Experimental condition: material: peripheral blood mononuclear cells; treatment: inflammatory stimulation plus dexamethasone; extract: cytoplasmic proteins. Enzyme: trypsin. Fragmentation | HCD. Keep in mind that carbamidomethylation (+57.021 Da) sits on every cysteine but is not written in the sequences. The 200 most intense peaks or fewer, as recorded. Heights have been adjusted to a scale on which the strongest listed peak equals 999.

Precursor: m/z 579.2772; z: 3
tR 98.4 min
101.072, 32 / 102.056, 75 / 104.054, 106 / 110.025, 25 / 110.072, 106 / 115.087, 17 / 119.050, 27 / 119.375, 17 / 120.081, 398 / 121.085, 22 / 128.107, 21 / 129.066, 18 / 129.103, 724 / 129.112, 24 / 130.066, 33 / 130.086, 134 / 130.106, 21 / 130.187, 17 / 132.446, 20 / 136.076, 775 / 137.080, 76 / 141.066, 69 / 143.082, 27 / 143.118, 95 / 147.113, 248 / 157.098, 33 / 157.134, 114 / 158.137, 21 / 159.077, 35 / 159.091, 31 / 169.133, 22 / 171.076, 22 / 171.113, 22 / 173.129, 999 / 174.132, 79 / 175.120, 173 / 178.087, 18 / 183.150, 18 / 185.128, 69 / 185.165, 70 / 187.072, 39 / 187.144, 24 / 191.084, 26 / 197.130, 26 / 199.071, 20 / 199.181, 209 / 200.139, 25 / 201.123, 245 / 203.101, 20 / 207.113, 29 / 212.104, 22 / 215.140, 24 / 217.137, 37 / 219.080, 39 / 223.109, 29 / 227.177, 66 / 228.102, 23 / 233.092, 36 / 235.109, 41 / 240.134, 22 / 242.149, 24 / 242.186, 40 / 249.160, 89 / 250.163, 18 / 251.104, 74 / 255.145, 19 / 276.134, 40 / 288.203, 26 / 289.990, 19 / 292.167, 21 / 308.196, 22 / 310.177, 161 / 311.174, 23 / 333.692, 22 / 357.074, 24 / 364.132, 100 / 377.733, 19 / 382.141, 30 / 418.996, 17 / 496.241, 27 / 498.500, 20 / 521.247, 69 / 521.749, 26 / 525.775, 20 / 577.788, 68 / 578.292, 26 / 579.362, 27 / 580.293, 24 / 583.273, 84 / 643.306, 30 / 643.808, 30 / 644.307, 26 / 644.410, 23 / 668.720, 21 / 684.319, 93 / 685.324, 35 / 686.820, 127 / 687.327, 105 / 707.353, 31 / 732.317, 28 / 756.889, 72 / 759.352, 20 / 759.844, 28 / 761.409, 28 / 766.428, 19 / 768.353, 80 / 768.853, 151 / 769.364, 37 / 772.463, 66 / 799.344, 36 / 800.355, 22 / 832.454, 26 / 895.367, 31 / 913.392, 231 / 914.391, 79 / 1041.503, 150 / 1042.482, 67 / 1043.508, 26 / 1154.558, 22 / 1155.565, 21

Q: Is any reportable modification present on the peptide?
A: No, nothing to report.

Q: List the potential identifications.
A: SLYSMIKNDTSGEYK (0.99)

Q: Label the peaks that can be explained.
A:
imm E 102.056
imm M 104.054
y1-H2O 129.103
y1-NH3 130.086
imm Y 136.076
imm Y isotope 137.080
y1 147.113
int GE-CO 159.077
a2 173.129
a2 isotope 174.132
int GE 187.072
int SM-CO 191.084
b2 201.123
int SM 219.080
int YS-CO 223.109
int YS-H2O 233.092
int IK 242.186
int YS 251.104
y2-H2O 292.167
y2 310.177
int YSM-H2O 364.132
int YSM 382.141
y4 496.241
y9^2+ 521.247
y9^2+ isotope 521.749
y5 583.273
y11^2+ 643.306
y11^2+ isotope 643.808
y11^2+ 2nd isotope 644.307
y6 684.319
y6 isotope 685.324
y12^2+ 686.820
y12^2+ isotope 687.327
y13-H2O^2+ 759.352
y13-NH3^2+ 759.844
y13^2+ 768.353
y7 799.344
y7 isotope 800.355
y8-H2O 895.367
y8 913.392
y8 isotope 914.391
y10 1154.558
y10 isotope 1155.565

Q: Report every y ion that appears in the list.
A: y1, y2, y4, y5, y6, y7, y8, y9, y10, y11, y12 and y13.

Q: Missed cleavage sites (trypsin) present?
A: 1, C-terminal to K7.

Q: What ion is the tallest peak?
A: The peak at m/z 173.129 belongs to a2, i.e. the first 2 residues (SL), charge 1+, minus CO.